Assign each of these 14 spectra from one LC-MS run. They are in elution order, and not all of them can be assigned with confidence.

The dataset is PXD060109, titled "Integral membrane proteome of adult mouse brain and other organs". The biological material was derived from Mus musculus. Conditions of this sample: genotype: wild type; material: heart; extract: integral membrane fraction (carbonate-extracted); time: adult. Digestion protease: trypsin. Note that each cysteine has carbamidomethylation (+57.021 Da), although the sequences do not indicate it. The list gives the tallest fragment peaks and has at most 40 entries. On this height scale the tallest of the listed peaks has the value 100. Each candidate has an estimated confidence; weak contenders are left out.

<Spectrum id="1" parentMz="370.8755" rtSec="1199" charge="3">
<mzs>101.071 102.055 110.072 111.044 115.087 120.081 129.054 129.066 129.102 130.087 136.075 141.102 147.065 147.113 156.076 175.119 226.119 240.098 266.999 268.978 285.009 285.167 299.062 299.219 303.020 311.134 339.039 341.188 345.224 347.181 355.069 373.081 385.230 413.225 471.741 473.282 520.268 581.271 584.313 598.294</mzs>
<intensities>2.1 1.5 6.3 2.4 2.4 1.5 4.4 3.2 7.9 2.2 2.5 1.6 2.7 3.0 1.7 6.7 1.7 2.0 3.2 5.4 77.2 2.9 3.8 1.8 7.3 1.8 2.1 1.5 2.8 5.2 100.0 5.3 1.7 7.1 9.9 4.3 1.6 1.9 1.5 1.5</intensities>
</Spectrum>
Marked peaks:
ion	m/z
Imm-Q	101.07
y(1)	175.12
b(2)	285.17
y(6)-NH3++	341.19
y(3)	345.22
a(3)	385.23
b(3)	413.23
y(4)	473.28
y(5)-NH3	584.31
ID: RQQPQQGLR
Confidence: 90%
Molecular formula: C45H79N19O14
Precursor mass error: -0.6 ppm
Cleavages seen: 5 of 8
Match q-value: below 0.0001
Taxon: Mus musculus
Measured neutral mass: 1109.605 Da
Residues the ladder does not order: R1-Q2, P4-Q5, G7-L8

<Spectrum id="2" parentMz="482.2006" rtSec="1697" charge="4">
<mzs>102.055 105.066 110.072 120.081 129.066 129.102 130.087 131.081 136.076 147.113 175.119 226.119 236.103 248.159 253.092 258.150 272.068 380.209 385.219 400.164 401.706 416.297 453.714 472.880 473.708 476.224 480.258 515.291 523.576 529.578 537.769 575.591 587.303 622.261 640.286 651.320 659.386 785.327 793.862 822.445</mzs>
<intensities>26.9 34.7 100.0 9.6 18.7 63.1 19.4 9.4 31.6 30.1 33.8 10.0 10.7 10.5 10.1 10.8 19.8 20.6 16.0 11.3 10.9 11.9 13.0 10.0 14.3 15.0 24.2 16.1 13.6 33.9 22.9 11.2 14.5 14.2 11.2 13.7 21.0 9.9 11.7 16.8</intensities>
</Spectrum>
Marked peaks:
ion	m/z
Imm-E	102.06
Imm-H	110.07
Imm-F	120.08
y(1)-H2O	129.10
y(1)-NH3	130.09
y(1)	147.11
y(2)	248.16
y(3)	385.22
int DFH	400.16
y(12)+++	472.88
y(11)++	640.29
y(5)	651.32
ID: SCDFHAAENNEEHHTK
Confidence: 90%
Molecular formula: C78H112N26O30S
Precursor mass error: -1.3 ppm
Cleavages seen: 6 of 15
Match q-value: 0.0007
Taxon: Mus musculus
Measured neutral mass: 1924.773 Da
Residues the ladder does not order: S1-F4, A6-E11, E12-H13

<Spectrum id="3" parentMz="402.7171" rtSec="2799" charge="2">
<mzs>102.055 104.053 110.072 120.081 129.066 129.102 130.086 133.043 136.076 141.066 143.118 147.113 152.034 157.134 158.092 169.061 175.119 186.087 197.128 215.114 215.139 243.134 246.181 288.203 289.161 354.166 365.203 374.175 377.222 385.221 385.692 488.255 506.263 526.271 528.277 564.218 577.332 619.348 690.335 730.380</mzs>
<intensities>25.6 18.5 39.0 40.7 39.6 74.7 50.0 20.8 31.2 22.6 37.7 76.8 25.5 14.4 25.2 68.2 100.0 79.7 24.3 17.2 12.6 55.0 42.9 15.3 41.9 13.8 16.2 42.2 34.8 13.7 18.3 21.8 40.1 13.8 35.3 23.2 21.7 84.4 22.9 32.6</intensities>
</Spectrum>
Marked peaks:
ion	m/z
Imm-E	102.06
Imm-M	104.05
y(1)-H2O	129.10
y(1)-NH3	130.09
y(1)	147.11
a(2)	158.09
b(2)-NH3	169.06
b(2)	186.09
int LE-CO	215.14
int LE	243.13
y(2)	246.18
y(6)-H2O++	365.20
int LEM	374.18
y(3)	377.22
y(4)-H2O	488.26
y(4)	506.26
y(5)	619.35
y(6)-NH3	730.38
ID: GQLEMVK
Confidence: 99%
Molecular formula: C34H61N9O11S
Precursor mass error: -1.8 ppm
Cleavages seen: 5 of 6
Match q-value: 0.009
Taxon: Mus musculus
Measured neutral mass: 803.420 Da
Residues the ladder does not order: G1-Q2

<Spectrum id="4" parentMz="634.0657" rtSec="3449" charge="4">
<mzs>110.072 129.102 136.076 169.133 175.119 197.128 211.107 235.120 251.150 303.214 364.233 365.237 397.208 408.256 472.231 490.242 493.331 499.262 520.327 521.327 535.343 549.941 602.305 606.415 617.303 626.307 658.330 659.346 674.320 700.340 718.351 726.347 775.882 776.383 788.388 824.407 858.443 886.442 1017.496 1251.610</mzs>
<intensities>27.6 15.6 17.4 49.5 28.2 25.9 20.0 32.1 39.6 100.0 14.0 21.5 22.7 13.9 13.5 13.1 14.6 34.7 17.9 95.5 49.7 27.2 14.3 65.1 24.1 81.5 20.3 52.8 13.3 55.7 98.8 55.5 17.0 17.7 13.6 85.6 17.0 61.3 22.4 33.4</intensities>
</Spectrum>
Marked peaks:
ion	m/z
Imm-H	110.07
int VP-CO	169.13
y(1)	175.12
int VP	197.13
b(2)-H2O	211.11
int PH	235.12
y(2)	303.21
int PVAE	397.21
int PHGPT	490.24
y(15)+++	549.94
b(6)	617.30
y(11)++	626.31
y(6)	659.35
b(7)-H2O	700.34
b(7)	718.35
y(13)++	726.35
y(14)++	775.88
y(14)++ isotope	776.38
y(7)	788.39
y(15)++	824.41
a(9)	858.44
b(9)	886.44
y(9)	1017.50
y(11)	1251.61
ID: [Acetyl]-SVPHGPTPAPVAEPHTQEPGSDKR
Confidence: 90%
Molecular formula: C109H169N33O37
Precursor mass error: -0.8 ppm
Cleavages seen: 11 of 23
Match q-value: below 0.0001
Taxon: Mus musculus
Measured neutral mass: 2532.234 Da
Residues the ladder does not order: S1-P6, P8-A9, A12-E13, P14-H15, T16-Q17, P19-D22

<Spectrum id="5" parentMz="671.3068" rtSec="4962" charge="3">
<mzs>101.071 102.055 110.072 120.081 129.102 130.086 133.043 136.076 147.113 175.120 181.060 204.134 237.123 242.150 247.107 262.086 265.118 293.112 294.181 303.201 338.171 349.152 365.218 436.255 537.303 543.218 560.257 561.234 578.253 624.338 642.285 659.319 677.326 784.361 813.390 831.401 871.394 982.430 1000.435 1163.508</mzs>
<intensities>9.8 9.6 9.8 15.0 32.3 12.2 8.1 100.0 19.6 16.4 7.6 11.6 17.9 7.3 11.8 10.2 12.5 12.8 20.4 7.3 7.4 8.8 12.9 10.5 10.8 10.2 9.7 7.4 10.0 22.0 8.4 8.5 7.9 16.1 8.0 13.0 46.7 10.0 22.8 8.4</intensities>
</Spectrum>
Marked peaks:
ion	m/z
a(1)	101.07
Imm-E	102.06
Imm-F	120.08
y(1)-H2O	129.10
y(1)-NH3	130.09
Imm-C(cam)	133.04
Imm-Y	136.08
y(1)	147.11
int TY-CO	237.12
int TY-H2O	247.11
int TY	265.12
int YE	293.11
y(2)	294.18
b(3)	349.15
y(3)	365.22
y(4)	436.26
y(5)	537.30
b(5)-H2O	560.26
b(5)-NH3	561.23
b(5)	578.25
y(6)	624.34
b(6)-H2O	659.32
b(6)	677.33
y(7)	784.36
b(8)-H2O	831.40
y(8)	871.39
y(9)-H2O	982.43
y(9)	1000.44
y(10)	1163.51
ID: QYGQTVATYESCSTAAFK
Confidence: 99%
Molecular formula: C87H130N22O31S
Precursor mass error: -0.4 ppm
Cleavages seen: 13 of 17
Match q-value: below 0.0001
Taxon: Mus musculus
Measured neutral mass: 2010.899 Da
Residues the ladder does not order: Q1-G3, Q4-T5, A7-T8

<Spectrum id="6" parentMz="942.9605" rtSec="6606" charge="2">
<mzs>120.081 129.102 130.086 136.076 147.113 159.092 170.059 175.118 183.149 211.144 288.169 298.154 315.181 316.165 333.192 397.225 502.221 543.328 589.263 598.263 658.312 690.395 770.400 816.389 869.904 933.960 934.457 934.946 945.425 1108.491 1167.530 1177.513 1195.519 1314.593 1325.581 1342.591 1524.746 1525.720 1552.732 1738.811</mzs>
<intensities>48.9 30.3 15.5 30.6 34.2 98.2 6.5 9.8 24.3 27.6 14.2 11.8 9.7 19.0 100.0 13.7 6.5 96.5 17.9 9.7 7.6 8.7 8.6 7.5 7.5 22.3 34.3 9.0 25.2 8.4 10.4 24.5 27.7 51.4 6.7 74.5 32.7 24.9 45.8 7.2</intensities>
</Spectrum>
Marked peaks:
ion	m/z
Imm-F	120.08
y(1)-H2O	129.10
y(1)-NH3	130.09
Imm-Y	136.08
y(1)	147.11
Imm-W	159.09
int PL-CO	183.15
int PL	211.14
y(2)-H2O	315.18
y(2)-NH3	316.17
y(2)	333.19
int PLW	397.23
b(4)	502.22
y(4)	543.33
b(11)-H2O++	589.26
b(11)++	598.26
b(6)	658.31
y(5)	690.40
y(13)++	770.40
b(8)	816.39
b(15)++	869.90
precursor-H2O++	933.96
precursor-NH3++	934.46
b(9)	945.43
b(10)	1108.49
a(11)	1167.53
b(11)-H2O	1177.51
b(11)	1195.52
a(12)	1314.59
b(12)	1342.59
b(14)	1552.73
b(15)	1738.81
ID: ETDRGVSAEYSFPLWK
Confidence: 99%
Molecular formula: C86H125N21O27
Precursor mass error: +0.6 ppm
Cleavages seen: 10 of 15
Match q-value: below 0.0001
Taxon: Mus musculus
Measured neutral mass: 1883.906 Da
Residues the ladder does not order: E1-D3, G5-V6, S7-A8, P13-L14

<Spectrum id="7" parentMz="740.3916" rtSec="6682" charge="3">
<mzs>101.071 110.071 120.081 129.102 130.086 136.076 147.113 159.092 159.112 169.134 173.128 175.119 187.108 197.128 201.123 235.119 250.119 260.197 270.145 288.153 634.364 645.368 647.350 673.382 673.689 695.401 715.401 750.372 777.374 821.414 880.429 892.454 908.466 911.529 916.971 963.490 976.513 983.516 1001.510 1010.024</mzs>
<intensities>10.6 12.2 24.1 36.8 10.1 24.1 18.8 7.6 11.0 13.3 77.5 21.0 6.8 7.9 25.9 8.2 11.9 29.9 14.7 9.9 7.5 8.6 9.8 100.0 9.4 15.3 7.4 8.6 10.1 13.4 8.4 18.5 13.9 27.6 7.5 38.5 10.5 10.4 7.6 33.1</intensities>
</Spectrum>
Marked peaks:
ion	m/z
Imm-Q	101.07
y(1)-H2O	129.10
y(1)-NH3	130.09
y(1)	147.11
a(2)	173.13
b(2)	201.12
y(2)	260.20
b(3)-H2O	270.15
b(3)	288.15
y(17)+++	673.69
y(6)	777.37
y(15)-NH3++	908.47
y(15)++	916.97
y(8)	976.51
y(17)-NH3++	1001.51
y(17)++	1010.02
ID: SISVQQEKETIAKCIEDLK
Confidence: 90%
Molecular formula: C94H163N25O34S
Precursor mass error: +0.7 ppm
Cleavages seen: 7 of 18
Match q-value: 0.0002
Taxon: Mus musculus
Measured neutral mass: 2218.153 Da
Residues the ladder does not order: S1-I2, Q5-I11, A12-K13, C14-D17

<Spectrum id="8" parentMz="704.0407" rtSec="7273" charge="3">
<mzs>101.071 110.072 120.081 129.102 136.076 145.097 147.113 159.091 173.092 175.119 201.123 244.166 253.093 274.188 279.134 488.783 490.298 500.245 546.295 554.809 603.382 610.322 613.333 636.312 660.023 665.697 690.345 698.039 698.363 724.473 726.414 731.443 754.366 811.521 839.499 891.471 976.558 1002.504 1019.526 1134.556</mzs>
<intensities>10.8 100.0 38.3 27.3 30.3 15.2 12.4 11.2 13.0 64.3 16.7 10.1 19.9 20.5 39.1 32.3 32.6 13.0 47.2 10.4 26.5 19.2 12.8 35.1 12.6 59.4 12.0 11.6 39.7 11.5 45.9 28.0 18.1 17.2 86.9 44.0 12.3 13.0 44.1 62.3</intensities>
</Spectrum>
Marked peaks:
ion	m/z
Imm-Q	101.07
Imm-H	110.07
y(1)	175.12
a(2)	201.12
int HD	253.09
b(8)++	488.78
y(4)	490.30
b(4)	500.25
b(9)++	546.30
y(5)	603.38
b(10)++	610.32
b(5)	613.33
y(10)++	636.31
y(16)+++	665.70
b(11)++	690.35
precursor-H2O+++	698.04
precursor-NH3+++	698.36
b(6)	726.41
y(6)	731.44
b(12)++	754.37
b(7)	839.50
y(7)	891.47
b(8)	976.56
y(8)-NH3	1002.50
y(8)	1019.53
y(9)	1134.56
ID: DLRDLLLHDQCQITTLR
Confidence: 99%
Molecular formula: C89H152N28O29S
Precursor mass error: +0.1 ppm
Cleavages seen: 12 of 16
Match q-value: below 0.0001
Taxon: Mus musculus
Measured neutral mass: 2109.100 Da
Residues the ladder does not order: L2-D4, T14-L16

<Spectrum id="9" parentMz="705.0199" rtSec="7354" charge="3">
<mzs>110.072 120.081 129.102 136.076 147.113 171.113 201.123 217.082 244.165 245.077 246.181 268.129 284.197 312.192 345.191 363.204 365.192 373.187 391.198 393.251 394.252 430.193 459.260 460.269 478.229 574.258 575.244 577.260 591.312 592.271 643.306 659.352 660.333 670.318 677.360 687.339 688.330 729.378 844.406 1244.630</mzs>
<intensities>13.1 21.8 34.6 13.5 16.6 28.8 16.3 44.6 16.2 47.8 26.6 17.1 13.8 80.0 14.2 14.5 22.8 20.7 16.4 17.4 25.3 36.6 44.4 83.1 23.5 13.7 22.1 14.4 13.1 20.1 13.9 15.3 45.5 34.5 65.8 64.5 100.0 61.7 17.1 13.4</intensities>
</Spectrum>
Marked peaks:
ion	m/z
Imm-H	110.07
Imm-F	120.08
y(1)-H2O	129.10
y(1)	147.11
a(2)	217.08
y(2)	244.17
b(2)	245.08
y(7)++	365.19
y(7)	729.38
y(8)	844.41
y(12)	1244.63
ID: DEAGLFHVSLSLDPETASPK
Confidence: 90%
Molecular formula: C93H145N23O33
Precursor mass error: +0.2 ppm
Cleavages seen: 6 of 19
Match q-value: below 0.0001
Taxon: Mus musculus
Measured neutral mass: 2112.038 Da
Residues the ladder does not order: D1-E2, A3-V8, S9-L12, P14-S18

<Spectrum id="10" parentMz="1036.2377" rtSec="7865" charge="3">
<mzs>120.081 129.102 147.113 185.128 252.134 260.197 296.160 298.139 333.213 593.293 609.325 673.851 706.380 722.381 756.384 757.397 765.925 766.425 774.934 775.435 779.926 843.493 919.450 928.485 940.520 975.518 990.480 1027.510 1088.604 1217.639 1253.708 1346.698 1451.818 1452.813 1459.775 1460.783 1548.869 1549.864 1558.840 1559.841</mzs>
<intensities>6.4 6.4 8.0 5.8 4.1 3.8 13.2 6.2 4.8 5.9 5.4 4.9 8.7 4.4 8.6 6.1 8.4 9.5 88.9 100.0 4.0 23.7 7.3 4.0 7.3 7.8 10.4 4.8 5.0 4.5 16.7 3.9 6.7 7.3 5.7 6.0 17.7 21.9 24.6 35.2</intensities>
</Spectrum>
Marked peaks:
ion	m/z
Imm-F	120.08
y(1)-H2O	129.10
y(1)	147.11
b(2)	185.13
int PPT	296.16
int PAE	298.14
y(3)	333.21
int PPTPAE	593.29
b(10)++	609.33
b(11)++	673.85
b(6)	756.38
y(15)-H2O++	765.93
y(15)-NH3++	766.43
y(15)++	774.93
y(15)++ isotope	775.44
b(13)++	779.93
y(8)	843.49
b(7)	919.45
b(8)	990.48
b(10)	1217.64
y(12)	1253.71
b(11)	1346.70
y(14)	1451.82
y(14) isotope	1452.81
b(12)	1459.78
b(12) isotope	1460.78
y(15)	1548.87
y(15) isotope	1549.86
b(13)	1558.84
b(13) isotope	1559.84
ID: LATFWHYAKVELVPPTPAEIPTAIQSVK
Confidence: 90%
Molecular formula: C148H228N34O39
Precursor mass error: +0.3 ppm
Cleavages seen: 13 of 27
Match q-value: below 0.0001
Taxon: Mus musculus
Measured neutral mass: 3105.691 Da
Residues the ladder does not order: L1-A2, T3-H6, K9-V10, P15-T16, P17-I20, P21-Q25, S26-V27

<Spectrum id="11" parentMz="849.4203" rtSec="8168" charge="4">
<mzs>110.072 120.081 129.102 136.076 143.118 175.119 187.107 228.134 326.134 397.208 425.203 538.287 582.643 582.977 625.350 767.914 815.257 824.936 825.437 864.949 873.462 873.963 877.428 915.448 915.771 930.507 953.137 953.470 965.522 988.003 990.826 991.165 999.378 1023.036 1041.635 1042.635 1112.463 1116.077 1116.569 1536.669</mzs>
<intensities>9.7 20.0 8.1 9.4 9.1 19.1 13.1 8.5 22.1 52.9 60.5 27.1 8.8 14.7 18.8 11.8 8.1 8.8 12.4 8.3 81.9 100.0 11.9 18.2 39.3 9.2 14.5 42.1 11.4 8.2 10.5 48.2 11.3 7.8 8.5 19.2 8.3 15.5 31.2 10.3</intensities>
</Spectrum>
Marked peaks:
ion	m/z
Imm-H	110.07
Imm-F	120.08
y(1)	175.12
b(3)	326.13
a(4)	397.21
b(4)	425.20
b(5)	538.29
y(15)+++	582.64
y(15)+++ isotope	582.98
y(10)++	625.35
y(13)++	767.91
y(14)++	824.94
y(14)++ isotope	825.44
y(15)-NH3++	864.95
y(15)++	873.46
y(15)++ isotope	873.96
y(25)+++	953.14
y(25)+++ isotope	953.47
y(17)++	965.52
y(26)+++	990.83
y(18)++	1023.04
y(20)++	1116.08
y(20)++ isotope	1116.57
b(14)	1536.67
ID: [Gln->pyro-Glu]-QVDVLIDTCHGEDALPNGLDVTFEVTELRR
Confidence: 90%
Molecular formula: C146H232N40O51S
Precursor mass error: +0.3 ppm
Cleavages seen: 12 of 29
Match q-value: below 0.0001
Taxon: Mus musculus
Measured neutral mass: 3393.652 Da
Residues the ladder does not order: Q1-D3, I6-H10, G11-E12, G18-D20, V21-R29

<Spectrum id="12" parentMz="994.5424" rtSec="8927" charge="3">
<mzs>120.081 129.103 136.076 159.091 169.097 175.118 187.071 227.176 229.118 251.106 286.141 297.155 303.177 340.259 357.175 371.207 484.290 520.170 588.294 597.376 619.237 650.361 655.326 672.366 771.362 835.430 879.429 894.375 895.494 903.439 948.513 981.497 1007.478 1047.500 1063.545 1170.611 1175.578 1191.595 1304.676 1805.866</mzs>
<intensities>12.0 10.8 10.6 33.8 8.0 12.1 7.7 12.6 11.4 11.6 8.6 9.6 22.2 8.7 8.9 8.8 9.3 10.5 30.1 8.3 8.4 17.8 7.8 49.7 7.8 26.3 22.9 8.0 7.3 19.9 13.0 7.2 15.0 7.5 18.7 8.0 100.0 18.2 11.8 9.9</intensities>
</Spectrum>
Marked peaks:
ion	m/z
Imm-Y	136.08
Imm-W	159.09
y(1)	175.12
b(2)	227.18
b(3)	340.26
int LQD	357.18
int LAW	371.21
int LLAW	484.29
b(5)	597.38
y(6)	672.37
y(7)	835.43
y(8)	948.51
y(9)	1063.55
y(10)	1191.60
y(11)	1304.68
ID: LLLAWPLEGLASNLWLQDLYPVETAR
Confidence: 90%
Molecular formula: C141H217N33O38
Precursor mass error: -0.3 ppm
Cleavages seen: 10 of 25
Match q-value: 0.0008
Taxon: Mus musculus
Measured neutral mass: 2980.605 Da
Residues the ladder does not order: A4-W5, P6-W15, P21-A25
Further peaks fit a co-eluting peptide: DASDMVQFINSILDGTVPAQGGDSIFQR, 3+, precursor 994.48. Ions: b(2) 187.07, y(2) 303.18, b(5) 520.17, b(6) 619.24, y(5) 650.36, y(8) 879.43, y(11) 1175.58

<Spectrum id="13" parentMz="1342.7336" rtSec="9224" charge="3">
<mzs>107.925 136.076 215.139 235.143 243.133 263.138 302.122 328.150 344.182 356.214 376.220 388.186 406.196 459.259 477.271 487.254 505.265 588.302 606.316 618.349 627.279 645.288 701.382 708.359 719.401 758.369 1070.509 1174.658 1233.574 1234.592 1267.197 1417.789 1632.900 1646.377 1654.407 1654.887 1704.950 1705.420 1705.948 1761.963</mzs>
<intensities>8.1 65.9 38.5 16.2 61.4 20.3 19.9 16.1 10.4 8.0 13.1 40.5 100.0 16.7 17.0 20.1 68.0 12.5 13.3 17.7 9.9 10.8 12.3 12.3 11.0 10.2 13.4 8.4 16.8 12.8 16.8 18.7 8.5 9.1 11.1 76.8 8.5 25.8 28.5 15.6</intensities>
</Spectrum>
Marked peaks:
ion	m/z
Imm-Y	136.08
a(2)	215.14
int YV-CO	235.14
b(2)	243.13
int YV	263.14
int TPE	328.15
int IYV	376.22
b(3)-H2O	388.19
b(3)	406.20
a(4)	477.27
b(4)-H2O	487.25
b(4)	505.27
b(5)	618.35
b(6)-H2O	701.38
y(6)	708.36
b(6)	719.40
y(10)	1070.51
y(11)	1233.57
y(30)++	1654.41
y(31)++	1704.95
b(16)-H2O	1761.96
ID: EIYVITPETFSTISVVGLIVYVIKKYGASFGEFIDK
Confidence: 60%
Measured neutral mass: 4025.179 Da

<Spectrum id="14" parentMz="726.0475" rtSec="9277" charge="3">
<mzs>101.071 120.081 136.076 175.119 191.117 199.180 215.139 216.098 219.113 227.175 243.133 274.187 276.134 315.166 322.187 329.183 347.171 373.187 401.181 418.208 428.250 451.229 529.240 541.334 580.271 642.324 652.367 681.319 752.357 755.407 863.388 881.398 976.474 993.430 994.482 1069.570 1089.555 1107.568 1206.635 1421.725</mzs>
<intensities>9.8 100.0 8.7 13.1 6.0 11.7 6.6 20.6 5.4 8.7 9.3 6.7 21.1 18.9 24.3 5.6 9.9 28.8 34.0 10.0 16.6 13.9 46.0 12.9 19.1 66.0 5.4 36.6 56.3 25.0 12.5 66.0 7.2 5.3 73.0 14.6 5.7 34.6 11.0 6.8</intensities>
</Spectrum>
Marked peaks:
ion	m/z
Imm-Q	101.07
Imm-F	120.08
y(1)	175.12
int AF-CO	191.12
int LI-CO	199.18
int LE-CO	215.14
int SQ	216.10
int AF	219.11
int LI	227.18
int LE	243.13
int FQ	276.13
int SQV	315.17
y(2)	322.19
int ISQ	329.18
int AFQ	347.17
a(4)	373.19
b(4)	401.18
int AAFQ	418.21
int ISQV	428.25
y(3)	451.23
b(5)	529.24
y(4)	580.27
b(6)	642.32
y(5)	681.32
y(6)	752.36
b(7)	755.41
y(7)-H2O	863.39
y(7)	881.40
y(8)-H2O	976.47
y(8)	994.48
b(10)	1069.57
y(9)-H2O	1089.56
y(9)	1107.57
y(10)	1206.64
y(12)	1421.73
ID: [Gln->pyro-Glu]-QAAFQLISQVILEATEEFR
Confidence: 99%
Molecular formula: C99H154N24O31
Precursor mass error: -0.2 ppm
Cleavages seen: 14 of 18
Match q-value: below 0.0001
Taxon: Mus musculus
Measured neutral mass: 2175.121 Da
Residues the ladder does not order: Q1-F4, S8-Q9